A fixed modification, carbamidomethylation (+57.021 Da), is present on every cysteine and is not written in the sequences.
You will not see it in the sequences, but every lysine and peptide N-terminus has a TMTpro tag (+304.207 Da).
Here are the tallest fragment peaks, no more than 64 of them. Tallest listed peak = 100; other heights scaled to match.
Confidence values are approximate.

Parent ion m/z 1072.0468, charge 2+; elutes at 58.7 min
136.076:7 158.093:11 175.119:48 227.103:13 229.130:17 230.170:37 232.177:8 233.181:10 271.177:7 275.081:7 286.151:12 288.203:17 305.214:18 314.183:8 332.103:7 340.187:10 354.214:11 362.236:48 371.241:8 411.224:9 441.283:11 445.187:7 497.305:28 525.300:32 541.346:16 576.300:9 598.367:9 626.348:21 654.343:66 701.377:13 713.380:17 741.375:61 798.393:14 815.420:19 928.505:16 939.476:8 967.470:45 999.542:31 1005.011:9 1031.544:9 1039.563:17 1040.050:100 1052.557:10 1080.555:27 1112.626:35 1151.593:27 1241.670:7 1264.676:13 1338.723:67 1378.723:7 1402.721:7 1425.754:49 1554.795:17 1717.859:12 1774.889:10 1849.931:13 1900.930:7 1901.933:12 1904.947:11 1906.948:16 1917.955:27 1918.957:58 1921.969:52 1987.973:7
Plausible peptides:
1) GYESPEIALNCGIM[+15.9949]LR, probability 0.99
Modified residues: oxidation on M14
Elemental formula: C86[13C]7H152N22[15N]2O29S2
Mass error: +0.8 ppm
Share of listed intensity explained: 70%
Backbone bonds with an ion: 11 of 15
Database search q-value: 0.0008
Protein's organism: Homo sapiens
Observed mass: 2142.079 Da
Interpreted peaks:
175.119 y(1) +R
288.203 y(2) +L
1402.721 y(12)
362.236 b(1) +G
525.300 b(2) +Y
654.343 b(3) +E
741.375 b(4) +S
967.470 b(6) +PE
1080.555 b(7) +I
1151.593 b(8) +A
1264.676 b(9) +L
1378.723 b(10) +N
158.093 y(1)-NH3
271.177 y(2)-NH3
371.241 y(3)-CH4SO
541.346 y(5)-CH4SO
701.377 y(6)-CH4SO
815.420 y(7)-CH4SO
928.505 y(8)-CH4SO
999.542 y(9)-CH4SO
1112.626 y(10)-CH4SO
1241.670 y(11)-CH4SO
1338.723 y(12)-CH4SO
1425.754 y(13)-CH4SO
1554.795 y(14)-CH4SO
1717.859 y(15)-CH4SO
497.305 a(2)
626.348 a(3)
713.380 a(4)
939.476 a(6)
1052.557 a(7)
1040.050 prec-CH4SO²⁺
332.103 int(NCG)
340.187 int(PEI)
411.224 int(PEIA)
445.187 int(LNCG)
136.076 imm Y
305.214 whole tag

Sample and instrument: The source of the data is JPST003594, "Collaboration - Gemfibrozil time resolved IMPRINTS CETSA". Organism: Homo sapiens. Recorded for this sample: strain: PC3; fraction: 7. Proteins were proteolysed with trypsin. Data were collected with HCD fragmentation on Q Exactive.